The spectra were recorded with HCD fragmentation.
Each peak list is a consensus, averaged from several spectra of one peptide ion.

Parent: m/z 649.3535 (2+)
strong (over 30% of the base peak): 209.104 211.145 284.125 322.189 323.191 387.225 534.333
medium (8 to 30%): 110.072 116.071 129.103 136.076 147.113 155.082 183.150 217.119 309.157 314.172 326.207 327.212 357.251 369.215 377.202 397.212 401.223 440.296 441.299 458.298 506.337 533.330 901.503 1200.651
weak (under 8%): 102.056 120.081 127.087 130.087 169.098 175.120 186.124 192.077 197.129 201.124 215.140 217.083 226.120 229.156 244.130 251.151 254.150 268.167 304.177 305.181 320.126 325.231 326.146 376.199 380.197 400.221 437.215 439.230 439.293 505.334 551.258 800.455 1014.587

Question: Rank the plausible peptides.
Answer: PGEITNEVTPIK (high)

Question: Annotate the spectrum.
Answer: 102.056 = imm(E), 127.087 = a2, 129.103 = y1-H2O, 130.087 = y1-NH3, 147.113 = y1, 155.082 = b2, 284.125 = b3, 357.251 = y3, 369.215 = a4, 397.212 = b4, 458.298 = y4, 800.455 = y7, 901.503 = y8, 1014.587 = y9, 1200.651 = y11